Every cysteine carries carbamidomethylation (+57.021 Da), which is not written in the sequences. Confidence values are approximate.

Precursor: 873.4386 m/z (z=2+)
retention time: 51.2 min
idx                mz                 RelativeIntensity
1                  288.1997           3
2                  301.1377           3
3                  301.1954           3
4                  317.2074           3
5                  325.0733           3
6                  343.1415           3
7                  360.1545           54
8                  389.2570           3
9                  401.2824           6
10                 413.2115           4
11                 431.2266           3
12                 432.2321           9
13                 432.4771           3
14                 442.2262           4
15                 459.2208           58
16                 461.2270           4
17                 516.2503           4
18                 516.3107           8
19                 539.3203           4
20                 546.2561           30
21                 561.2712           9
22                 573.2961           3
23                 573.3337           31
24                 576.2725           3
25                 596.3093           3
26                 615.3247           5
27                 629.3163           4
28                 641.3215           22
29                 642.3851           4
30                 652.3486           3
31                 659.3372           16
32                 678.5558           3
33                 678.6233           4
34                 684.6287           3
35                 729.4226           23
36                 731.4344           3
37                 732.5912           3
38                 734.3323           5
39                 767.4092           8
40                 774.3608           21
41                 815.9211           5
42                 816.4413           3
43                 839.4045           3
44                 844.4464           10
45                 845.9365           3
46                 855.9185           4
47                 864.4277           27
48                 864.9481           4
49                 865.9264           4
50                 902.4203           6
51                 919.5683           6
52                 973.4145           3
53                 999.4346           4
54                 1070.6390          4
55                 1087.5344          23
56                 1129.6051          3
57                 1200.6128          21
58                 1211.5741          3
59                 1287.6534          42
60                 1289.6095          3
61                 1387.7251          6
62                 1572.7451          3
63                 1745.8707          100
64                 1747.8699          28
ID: DPFVSLDQDGVGDLIR
Match confidence: 0.99
Lower-ranked matches: none close
Modifications: none | Theoretical neutral mass: 1744.8632 Da | Precursor error: -0.3 ppm | Bonds covered: 12 of 15 | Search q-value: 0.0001 | Taxon: Caulobacter vibrioides | Residues whose order the peaks leave open: P2-F3, G10-V11, I15-R16
Fragment assignments: y2 = 288.1997 | b3 = 360.1545 | y3 = 401.2824 | a4 = 431.2266 | b4 = 459.2208 | y4 = 516.3107 | b5 = 546.2561 | y5 = 573.3337 | b6-H2O = 641.3215 | b6 = 659.3372 | y7 = 729.4226 | b7 = 774.3608 | y15^2+ = 815.9211 | y8 = 844.4464 | parent-H2O^2+ = 864.4277 | b8 = 902.4203 | b9-H2O = 999.4346 | y10 = 1087.5344 | y11 = 1200.6128 | y12 = 1287.6534 | parent = 1745.8707

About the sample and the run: The material is from Caulobacter vibrioides NA1000. Digested with trypsin. Which instrument? timsTOF Pro.